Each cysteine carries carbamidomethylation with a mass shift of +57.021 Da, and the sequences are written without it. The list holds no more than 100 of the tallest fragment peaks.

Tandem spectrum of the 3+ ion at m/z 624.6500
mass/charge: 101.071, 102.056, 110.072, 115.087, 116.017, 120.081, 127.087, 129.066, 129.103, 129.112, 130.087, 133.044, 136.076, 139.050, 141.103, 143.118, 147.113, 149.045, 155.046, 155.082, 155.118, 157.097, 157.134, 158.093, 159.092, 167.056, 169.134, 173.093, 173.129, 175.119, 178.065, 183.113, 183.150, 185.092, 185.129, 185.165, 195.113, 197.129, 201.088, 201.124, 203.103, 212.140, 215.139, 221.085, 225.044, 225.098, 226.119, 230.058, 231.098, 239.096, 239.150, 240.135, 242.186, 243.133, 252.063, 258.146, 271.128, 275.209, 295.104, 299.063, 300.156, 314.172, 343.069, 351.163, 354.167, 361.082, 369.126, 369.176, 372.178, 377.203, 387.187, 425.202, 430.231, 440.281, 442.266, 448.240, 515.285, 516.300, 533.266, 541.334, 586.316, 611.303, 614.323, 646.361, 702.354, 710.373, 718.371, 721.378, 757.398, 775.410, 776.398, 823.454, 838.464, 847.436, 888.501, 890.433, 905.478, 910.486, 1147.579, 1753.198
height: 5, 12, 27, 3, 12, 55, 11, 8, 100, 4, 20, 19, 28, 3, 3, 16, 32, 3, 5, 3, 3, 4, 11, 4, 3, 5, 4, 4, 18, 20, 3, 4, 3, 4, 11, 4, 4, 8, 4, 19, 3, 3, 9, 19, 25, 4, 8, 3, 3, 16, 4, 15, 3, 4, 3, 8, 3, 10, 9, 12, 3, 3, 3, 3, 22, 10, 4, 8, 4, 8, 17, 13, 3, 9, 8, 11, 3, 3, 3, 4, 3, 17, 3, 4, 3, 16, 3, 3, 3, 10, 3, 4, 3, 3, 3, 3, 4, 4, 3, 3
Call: KIAEVCCTSIVYATEK
How sure: low, 45%
Not ruled out: KLAEVCCTSIVYATEK (low, 45%)
Leucine and isoleucine cannot be told apart here.
Measured neutral mass: 1870.928 Da
Identified fragments, taking the likeliest candidate: 102.056 [E immonium], 129.103 [y1-H2O+], 130.087 [y1-NH3+], 133.044 [C(cam) immonium], 136.076 [Y immonium], 147.113 [y1+], 242.186 [b2+], 258.146 [y2-H2O+], 377.203 [y3+], 430.231 [y4-H2O+], 442.266 [b4+], 448.240 [y4+], 541.334 [b5+], 611.303 [y5+], 710.373 [y6+], 823.454 [y7+], 910.486 [y8+]

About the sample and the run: Sample: Homo sapiens. Interleukin 1-beta stimulated fibroblasts fractionated into nuclear proteins; bottom-up digestion, data-dependent LC-MS/MS on a Q Exactive Orbitrap, MaxQuant label-free quantification. Sample details: material: fibroblast cells; treatment: interleukin 1-beta; extract: nuclear protein fraction; method: data-dependent LC-MS/MS, Q Exactive, label-free. Digestion was done with trypsin. Frag. method: HCD.